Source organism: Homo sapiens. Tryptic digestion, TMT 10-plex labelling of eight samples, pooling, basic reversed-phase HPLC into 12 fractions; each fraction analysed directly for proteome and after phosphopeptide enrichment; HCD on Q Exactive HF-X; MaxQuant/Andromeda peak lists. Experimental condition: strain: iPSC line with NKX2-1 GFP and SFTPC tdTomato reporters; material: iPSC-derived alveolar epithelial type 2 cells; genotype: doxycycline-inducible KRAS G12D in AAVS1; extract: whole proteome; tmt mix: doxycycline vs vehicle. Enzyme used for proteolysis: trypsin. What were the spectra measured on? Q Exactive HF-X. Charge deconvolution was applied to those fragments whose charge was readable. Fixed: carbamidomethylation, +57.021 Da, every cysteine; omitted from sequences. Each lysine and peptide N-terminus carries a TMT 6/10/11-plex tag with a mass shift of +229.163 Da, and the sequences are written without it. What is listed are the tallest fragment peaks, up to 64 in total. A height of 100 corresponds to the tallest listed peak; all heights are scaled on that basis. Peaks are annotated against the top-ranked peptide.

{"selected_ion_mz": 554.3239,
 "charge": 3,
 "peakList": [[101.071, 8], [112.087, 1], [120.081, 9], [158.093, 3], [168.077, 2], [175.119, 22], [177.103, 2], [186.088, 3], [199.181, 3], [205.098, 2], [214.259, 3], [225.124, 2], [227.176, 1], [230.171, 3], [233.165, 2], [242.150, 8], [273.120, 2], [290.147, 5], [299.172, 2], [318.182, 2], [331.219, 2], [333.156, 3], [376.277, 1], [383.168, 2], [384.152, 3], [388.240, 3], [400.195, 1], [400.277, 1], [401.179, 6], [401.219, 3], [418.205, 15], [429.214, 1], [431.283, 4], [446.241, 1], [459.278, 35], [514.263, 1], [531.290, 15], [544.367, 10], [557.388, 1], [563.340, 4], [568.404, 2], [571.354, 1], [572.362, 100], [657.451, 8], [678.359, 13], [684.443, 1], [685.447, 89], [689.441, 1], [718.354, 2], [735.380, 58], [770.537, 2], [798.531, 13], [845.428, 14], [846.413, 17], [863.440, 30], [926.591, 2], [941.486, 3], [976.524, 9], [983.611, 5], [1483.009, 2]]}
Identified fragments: 175.119 y1 +R, 290.147 y2 +D, 418.205 y3 +Q, 531.290 y4 +I, 678.359 y5 +F, 735.380 y6 +G, 863.440 y7 +Q, 976.524 y8 +L, 331.219 b1 +T, 388.240 b2 +G, 459.278 b3 +A, 572.362 b4 +L, 685.447 b5 +L, 798.531 b6 +L, 926.591 b7 +Q, 983.611 b8 +G, 158.093 y1-NH3, 273.120 y2-NH3, 400.195 y3-H2O, 401.179 y3-NH3, 514.263 y4-NH3, 718.354 y6-NH3, 845.428 y7-H2O, 846.413 y7-NH3, 431.283 a3, 544.367 a4, 657.451 a5, 770.537 a6, 177.103 internal GF-CO, 186.088 internal QG, 199.181 internal LL-CO, 205.098 internal GF, 227.176 internal LL, 242.150 internal LQ, 299.172 internal LQG, 318.182 internal GFI, 333.156 internal QGF, 446.241 internal LQGF, 101.071 Imm-Q, 112.087 Imm-R-NH3, 120.081 Imm-F, 230.171 intact tag
Rank 1: TGALLLQGFIQDR
ID confidence: 99%
PTMs: only the fixed ones
Elemental formula: C72[13C]4H126N19[15N]O21
Backbone bonds with an ion: 12 of 12
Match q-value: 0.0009
Protein's organism: Homo sapiens
Order not fixed by the main ion series: none